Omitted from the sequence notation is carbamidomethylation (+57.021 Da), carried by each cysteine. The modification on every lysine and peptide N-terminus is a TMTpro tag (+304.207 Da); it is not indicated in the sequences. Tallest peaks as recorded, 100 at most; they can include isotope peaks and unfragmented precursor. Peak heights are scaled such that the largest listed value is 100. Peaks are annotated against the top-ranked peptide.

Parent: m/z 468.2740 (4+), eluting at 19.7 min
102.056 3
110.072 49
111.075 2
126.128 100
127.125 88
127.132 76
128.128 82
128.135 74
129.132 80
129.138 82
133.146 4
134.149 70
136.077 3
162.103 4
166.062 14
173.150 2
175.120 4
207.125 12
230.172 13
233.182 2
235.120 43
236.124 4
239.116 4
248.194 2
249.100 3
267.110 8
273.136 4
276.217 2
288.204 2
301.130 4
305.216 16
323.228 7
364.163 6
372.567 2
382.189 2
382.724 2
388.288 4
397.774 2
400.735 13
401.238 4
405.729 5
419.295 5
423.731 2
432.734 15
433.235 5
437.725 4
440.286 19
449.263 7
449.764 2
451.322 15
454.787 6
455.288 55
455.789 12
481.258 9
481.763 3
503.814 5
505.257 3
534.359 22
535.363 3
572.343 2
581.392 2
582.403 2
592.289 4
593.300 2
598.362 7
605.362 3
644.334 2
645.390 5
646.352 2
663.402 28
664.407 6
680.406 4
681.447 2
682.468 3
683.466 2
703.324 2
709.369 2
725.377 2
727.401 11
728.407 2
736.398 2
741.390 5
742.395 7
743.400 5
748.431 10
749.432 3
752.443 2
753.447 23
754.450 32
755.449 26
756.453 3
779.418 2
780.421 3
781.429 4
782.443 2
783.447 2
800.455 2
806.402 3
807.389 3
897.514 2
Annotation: 102.056 -> immonium E, 110.072 -> immonium H, 111.075 -> immonium H 13C, 126.128 -> reporter, 127.125 -> reporter, 127.132 -> reporter, 128.128 -> reporter, 128.135 -> reporter, 129.132 -> reporter, 129.138 -> reporter, 133.146 -> reporter, 134.149 -> reporter, 305.216 -> intact tag, 364.163 -> int(PHE), 397.774 -> b2++, 400.735 -> y4-CH4SO++, 401.238 -> y4-CH4SO++ 13C, 423.731 -> y4-H2O++, 432.734 -> y4++, 433.235 -> y4++ 13C, 449.263 -> y5-CH4SO++, 449.764 -> y5-CH4SO++ 13C, 451.322 -> y1+, 455.288 -> b3++, 455.789 -> b3++ 13C, 481.258 -> y5++, 481.763 -> y5++ 13C, 503.814 -> b4++, 534.359 -> y2-CH4SO+, 535.363 -> y2-CH4SO+ 13C, 572.343 -> b5++, 598.362 -> y2+, 663.402 -> y3-CH4SO+, 664.407 -> y3-CH4SO+ 13C, 727.401 -> y3+, 728.407 -> y3+ 13C, 897.514 -> y5-CH4SO+
Leading candidate: KGDPHEM[Oxidation]K (99%)
Precursor mass error: +3.7 ppm
Intensity explained: 73%
Bonds covered: 6 of 7
Source protein: NADH dehydrogenase [ubiquinone] 1 alpha subcomplex subunit 10, mitochondrial (Ndufa10, Q99LC3)
Position in protein: 221-228
Species: Mus musculus
Neutral mass: 1869.067 Da

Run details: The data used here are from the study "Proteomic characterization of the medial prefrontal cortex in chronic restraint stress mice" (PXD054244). The sample is from Mus musculus. Experimental condition: material: medial prefrontal cortex. The protease used was trypsin. The instrument used was Orbitrap Fusion Lumos.